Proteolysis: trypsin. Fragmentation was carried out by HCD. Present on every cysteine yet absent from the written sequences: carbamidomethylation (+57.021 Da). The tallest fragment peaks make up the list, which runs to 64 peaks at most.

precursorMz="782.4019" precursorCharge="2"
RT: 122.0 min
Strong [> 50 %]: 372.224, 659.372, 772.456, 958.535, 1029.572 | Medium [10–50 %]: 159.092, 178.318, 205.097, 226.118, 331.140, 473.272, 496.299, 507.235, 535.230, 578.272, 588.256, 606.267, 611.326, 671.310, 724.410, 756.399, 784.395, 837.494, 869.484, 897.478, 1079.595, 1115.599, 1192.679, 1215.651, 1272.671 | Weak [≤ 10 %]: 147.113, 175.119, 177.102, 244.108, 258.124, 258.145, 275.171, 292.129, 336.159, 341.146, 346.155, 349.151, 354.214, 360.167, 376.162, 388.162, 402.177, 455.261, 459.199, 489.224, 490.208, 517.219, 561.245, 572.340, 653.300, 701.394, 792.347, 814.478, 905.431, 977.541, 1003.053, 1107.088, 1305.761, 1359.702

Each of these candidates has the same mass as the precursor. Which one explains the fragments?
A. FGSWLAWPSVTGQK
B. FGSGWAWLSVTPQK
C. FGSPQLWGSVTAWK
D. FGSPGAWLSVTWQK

Which one? B, FGSGWAWLSVTPQK. Matched b and y fragment ions: 6 for A, 19 for B, 5 for C and 6 for D.

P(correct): 99%
Fragment annotation: 372.224 [y3]; 958.535 [y8]; 1029.572 [y9]; 772.456 [y7]; 659.372 [y6]; 473.272 [y4]; 507.235 [a5]; 226.118 [int PQ]; 1215.651 [y10]; 159.092 [W immonium]; 606.267 [b6]; 205.097 [b2]; 331.140 [b4-H2O]; 588.256 [b6-H2O]; 535.230 [b5]; 578.272 [a6]; 1272.671 [y11]; 572.340 [y5]; 402.177 [int SGWA]; 244.108 [int GW]; 792.347 [b7]; 517.219 [b5-H2O]; 292.129 [b3]; 1359.702 [y12]; 905.431 [b8]; 147.113 [y1]; 455.261 [y4-H2O]; 354.214 [y3-H2O]; 388.162 [int GSGW]; 275.171 [y2]; 258.124 [int WA]; 177.102 [a2]; 258.145 [y2-NH3]; 349.151 [b4]
Probable second peptide in the scan: RSEPNSLLPENLNDNKIINQLIDLHAR, 4+, precursor 782.43. Ions: 175.119 [y1]; 496.299 [y4]; 611.326 [y5]; 671.310 [b6]; 724.410 [y6]; 784.395 [b7]; 837.494 [y7]; 897.478 [b8]; 1079.595 [y9]; 1192.679 [y10]; 1305.761 [y11]